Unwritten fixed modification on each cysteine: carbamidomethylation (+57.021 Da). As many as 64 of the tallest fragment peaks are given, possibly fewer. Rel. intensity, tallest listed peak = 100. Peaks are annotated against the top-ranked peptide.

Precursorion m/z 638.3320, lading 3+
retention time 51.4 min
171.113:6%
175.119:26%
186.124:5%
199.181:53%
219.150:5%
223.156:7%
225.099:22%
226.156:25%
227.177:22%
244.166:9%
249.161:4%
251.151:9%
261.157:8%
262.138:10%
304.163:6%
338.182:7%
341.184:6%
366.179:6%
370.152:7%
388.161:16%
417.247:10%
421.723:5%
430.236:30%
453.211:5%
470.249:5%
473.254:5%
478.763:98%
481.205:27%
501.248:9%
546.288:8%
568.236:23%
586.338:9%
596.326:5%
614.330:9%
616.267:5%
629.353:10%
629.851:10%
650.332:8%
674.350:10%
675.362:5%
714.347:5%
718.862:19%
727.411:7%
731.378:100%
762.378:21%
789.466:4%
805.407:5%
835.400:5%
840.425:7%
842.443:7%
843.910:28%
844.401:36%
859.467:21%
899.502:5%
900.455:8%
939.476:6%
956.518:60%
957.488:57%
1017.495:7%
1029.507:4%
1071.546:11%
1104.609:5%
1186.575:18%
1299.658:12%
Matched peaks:
* 175.119 = y1
* 186.124 = internal KG
* 199.181 = a2
* 223.156 = internal HL-CO
* 225.099 = internal SH
* 226.156 = internal PK
* 227.177 = b2
* 251.151 = internal HL
* 304.163 = y2
* 338.182 = internal SHL
* 341.184 = internal DPK
* 366.179 = internal HLD
* 370.152 = internal YSH-H2O
* 388.161 = internal YSH
* 417.247 = y3
* 421.723 = b7^2
* 430.236 = y7^2
* 453.211 = internal SHLD
* 470.249 = y8-NH3^2
* 478.763 = y8^2
* 481.205 = internal HLDD
* 501.248 = internal LYSH
* 546.288 = y4
* 586.338 = a5
* 596.326 = b5-H2O
* 614.330 = b5
* 650.332 = y11^2
* 674.350 = y5
* 714.347 = y6-NH3
* 718.862 = y12^2
* 727.411 = b6
* 731.378 = y6
* 762.378 = y13^2
* 835.400 = y14-NH3^2
* 842.443 = b7
* 843.910 = y14^2
* 859.467 = y7
* 900.455 = y15^2
* 956.518 = y8
* 1071.546 = y9
* 1186.575 = y10
* 1299.658 = y11
Ranking:
1. ILYSHLDDPKGQEIER (99%)
Modified residues: none
Theoretical neutral mass: 1911.9690 Da
Matched intensity: 77%
Bond coverage: 15 of 15
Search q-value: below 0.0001
Protein: Aconitate hydratase, mitochondrial (A0A8R1WL36)
Location: 75-90
Observed mass: 1911.974 Da
Order not shown by the fragments: none

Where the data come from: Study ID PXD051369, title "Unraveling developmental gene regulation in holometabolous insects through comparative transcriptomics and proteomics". Taxon: Bombyx mori. Experimental condition: material: whole animal; time: pupa, day 3 post-pupation; stage: pupa. The digestion used trypsin. Tandem mass spectra were obtained on Orbitrap Exploris 480 by means of HCD fragmentation.